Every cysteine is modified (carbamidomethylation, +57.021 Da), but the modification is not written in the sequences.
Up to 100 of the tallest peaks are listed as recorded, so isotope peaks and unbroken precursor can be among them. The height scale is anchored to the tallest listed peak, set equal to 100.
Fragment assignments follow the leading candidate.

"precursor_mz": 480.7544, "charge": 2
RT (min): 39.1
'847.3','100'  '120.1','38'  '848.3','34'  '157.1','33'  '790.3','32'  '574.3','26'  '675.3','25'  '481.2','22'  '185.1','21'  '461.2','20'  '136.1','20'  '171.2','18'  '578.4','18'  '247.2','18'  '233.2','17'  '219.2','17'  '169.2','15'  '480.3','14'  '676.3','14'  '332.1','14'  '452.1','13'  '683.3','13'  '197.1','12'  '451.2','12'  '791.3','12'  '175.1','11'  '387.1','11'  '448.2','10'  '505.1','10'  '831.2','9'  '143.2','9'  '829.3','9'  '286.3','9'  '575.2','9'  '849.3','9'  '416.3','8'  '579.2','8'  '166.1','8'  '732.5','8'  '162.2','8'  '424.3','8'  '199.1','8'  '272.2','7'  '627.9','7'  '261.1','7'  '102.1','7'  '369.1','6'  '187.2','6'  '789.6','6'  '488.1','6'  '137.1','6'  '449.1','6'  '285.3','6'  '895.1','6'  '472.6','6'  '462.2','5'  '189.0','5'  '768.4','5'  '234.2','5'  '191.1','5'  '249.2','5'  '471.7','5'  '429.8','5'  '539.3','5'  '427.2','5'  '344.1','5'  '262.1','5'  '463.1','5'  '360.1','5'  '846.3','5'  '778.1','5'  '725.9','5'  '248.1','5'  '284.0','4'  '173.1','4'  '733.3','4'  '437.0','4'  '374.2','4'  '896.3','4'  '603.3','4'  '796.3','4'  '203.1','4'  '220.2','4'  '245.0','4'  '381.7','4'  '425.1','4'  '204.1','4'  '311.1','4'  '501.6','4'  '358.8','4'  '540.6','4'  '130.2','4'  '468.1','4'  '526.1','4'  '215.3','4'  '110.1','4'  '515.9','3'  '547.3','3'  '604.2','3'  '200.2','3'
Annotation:
- 185.1: y1 +R(+10)
- 332.1: y2 +F
- 461.2: y3 +E
- 574.3: y4 +I
- 675.3: y5 +T
- 790.3: y6 +D
- 847.3: y7 +G
- 171.2: b2 +IG
- 387.1: b4 +DT
- 369.1: b4-H2O
- 143.2: a2
- 120.1: Imm-F
- 462.2: y3 iso1
- 575.2: y4 iso1
- 791.3: y6 iso1
- 848.3: y7 iso1
Assignment: IGDTIEFR(+10) - 99%
Formula: C36[13C]6H67N7[15N]4O14
Monoisotopic mass: 959.4952 Da
Intensity explained: 38%
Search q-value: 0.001
Stretches of unproven order: none

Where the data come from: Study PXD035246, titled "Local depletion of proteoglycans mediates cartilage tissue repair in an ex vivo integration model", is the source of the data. organism=Sus scrofa domesticus. Porcine articular cartilage explants were injured (cut) or left uninjured and cultured to study how damaged cartilage surfaces integrate. Newly synthesized proteins were labelled by pulsed SILAC (heavy arginine and lysine for 7 days after a light pre-culture) and the integration tissue was analysed by proteomics. Experimental condition: material: articular cartilage explant; medium: SILAC DMEM with 10% dialyzed FBS, heavy arginine and lysine. Cleaved with trypsin. The measurements used Orbitrap Fusion Lumos as the mass spectrometer and HCD for fragmentation. Fragments were measured at unit resolution, so match them within 0.5 m/z.